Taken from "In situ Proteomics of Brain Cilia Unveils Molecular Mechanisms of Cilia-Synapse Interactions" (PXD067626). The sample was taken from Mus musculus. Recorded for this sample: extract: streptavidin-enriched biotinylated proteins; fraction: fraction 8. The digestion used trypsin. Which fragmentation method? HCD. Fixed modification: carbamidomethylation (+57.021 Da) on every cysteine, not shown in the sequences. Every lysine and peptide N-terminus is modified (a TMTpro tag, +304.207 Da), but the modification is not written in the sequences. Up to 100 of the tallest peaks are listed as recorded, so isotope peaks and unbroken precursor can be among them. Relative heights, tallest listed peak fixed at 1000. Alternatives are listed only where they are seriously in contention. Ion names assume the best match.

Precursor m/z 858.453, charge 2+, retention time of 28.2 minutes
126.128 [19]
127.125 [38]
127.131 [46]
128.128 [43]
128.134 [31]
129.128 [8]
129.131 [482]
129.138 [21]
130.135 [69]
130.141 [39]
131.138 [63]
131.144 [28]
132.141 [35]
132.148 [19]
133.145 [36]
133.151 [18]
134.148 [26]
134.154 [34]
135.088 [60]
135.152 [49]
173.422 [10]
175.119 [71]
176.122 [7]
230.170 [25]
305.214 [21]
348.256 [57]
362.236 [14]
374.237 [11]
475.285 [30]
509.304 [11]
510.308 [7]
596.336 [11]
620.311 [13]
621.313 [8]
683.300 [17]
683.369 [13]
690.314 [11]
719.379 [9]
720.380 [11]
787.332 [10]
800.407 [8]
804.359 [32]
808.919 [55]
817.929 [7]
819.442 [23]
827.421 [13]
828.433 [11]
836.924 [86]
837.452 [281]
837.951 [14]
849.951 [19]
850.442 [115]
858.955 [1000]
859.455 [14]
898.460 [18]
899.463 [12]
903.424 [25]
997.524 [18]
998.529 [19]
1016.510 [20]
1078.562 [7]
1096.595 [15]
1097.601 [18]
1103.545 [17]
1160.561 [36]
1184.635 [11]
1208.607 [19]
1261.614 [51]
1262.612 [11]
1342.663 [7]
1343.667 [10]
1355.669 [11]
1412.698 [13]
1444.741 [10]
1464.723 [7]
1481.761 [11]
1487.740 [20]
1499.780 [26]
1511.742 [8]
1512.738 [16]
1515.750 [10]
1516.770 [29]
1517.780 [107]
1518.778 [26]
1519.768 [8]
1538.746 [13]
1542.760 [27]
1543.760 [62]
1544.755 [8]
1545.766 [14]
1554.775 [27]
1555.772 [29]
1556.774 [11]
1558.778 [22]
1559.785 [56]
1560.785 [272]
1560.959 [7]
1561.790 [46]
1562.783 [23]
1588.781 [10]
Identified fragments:
| m/z | ion |
|---|---|
| 175.119 | y1+ |
| 362.236 | b1+ |
| 509.304 | b2+ |
| 596.336 | b3+ |
| 683.369 | b4+ |
| 827.421 | b6+ |
| 898.460 | b7+ |
| 997.524 | b8+ |
| 1096.595 | b9+ |
| 305.214 | intact tag |
| 126.128 | reporter |
| 127.125 | reporter |
| 127.131 | reporter |
| 128.128 | reporter |
| 128.134 | reporter |
| 129.128 | reporter |
| 129.131 | reporter |
| 129.138 | reporter |
| 130.135 | reporter |
| 130.141 | reporter |
| 131.138 | reporter |
| 131.144 | reporter |
| 132.141 | reporter |
| 132.148 | reporter |
| 133.145 | reporter |
| 133.151 | reporter |
| 134.148 | reporter |
| 134.154 | reporter |
| 135.152 | reporter |
| 176.122 | y1+ isotope |
| 510.308 | b2+ isotope |
| 899.463 | b7+ isotope |
| 998.529 | b8+ isotope |
| 1097.601 | b9+ isotope |
Rank 1: GFSSGSAVVSGGSRR with an M+1 precursor
Match confidence: 0.80